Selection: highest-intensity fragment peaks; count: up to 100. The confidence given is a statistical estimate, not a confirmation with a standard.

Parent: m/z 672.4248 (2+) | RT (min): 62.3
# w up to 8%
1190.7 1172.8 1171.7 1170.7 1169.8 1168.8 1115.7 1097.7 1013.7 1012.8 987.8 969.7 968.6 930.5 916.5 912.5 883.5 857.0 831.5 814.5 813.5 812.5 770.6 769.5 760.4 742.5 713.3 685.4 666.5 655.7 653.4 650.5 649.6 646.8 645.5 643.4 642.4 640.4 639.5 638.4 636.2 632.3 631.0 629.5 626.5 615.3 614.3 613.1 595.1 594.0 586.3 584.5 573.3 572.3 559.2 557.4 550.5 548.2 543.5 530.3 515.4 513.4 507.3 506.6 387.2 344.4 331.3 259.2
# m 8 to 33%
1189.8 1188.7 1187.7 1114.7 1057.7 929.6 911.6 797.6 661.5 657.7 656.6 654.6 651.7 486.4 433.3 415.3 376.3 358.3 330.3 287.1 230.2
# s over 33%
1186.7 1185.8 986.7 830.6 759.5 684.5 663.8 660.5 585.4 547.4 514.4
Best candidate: [TMT6plex]-GAGVAVLNGK[TMT6plex]
Confidence: almost certain
Modified residues: a TMT 6/10/11-plex tag on the N-terminus and a TMT 6/10/11-plex tag on K10 | Theoretical neutral mass: 1342.8338 Da | Share of listed intensity explained: 67% | Bond coverage: 9 of 9 | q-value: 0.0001 | Organism: Homo sapiens
Peak identities: 259.2 -> a1; 287.1 -> b1; 330.3 -> a2; 358.3 -> b2; 376.3 -> y1; 415.3 -> b3; 433.3 -> y2; 486.4 -> a4; 514.4 -> b4; 515.4 -> b4+i; 530.3 -> y3-17; 547.4 -> y3; 548.2 -> y3+i; 557.4 -> a5; 585.4 -> b5; 586.3 -> b5+i; 642.4 -> y4-18; 643.4 -> y4-17; 660.5 -> y4; 661.5 -> y4+i; 663.8 -> parent-18^2; 666.5 -> b6-18; 684.5 -> b6; 685.4 -> b6+i; 759.5 -> y5; 760.4 -> y5+i; 769.5 -> a7; 797.6 -> b7; 813.5 -> y6-17; 830.6 -> y6; 831.5 -> y6+i; 911.6 -> b8; 912.5 -> b8+i; 929.6 -> y7; 930.5 -> y7+i; 968.6 -> b9; 986.7 -> y8; 987.8 -> y8+i; 1057.7 -> y9

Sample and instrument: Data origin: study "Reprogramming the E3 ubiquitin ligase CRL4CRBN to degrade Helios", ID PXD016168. The sample comes from Homo sapiens. Recorded for this sample: run type: fraction series; strain: Jurkat; material: cells; health: T-cell acute lymphoblastic leukemia cell line; time: 4 hours; tmt channels: vehicle (DMSO) x3, ALV1 1 µM, ALV2 1 µM; fraction: 8. The proteins were cleaved with trypsin. Instrument and fragmentation method: Orbitrap Fusion Lumos, CID. Fragment m/z values are accurate only to about 0.5.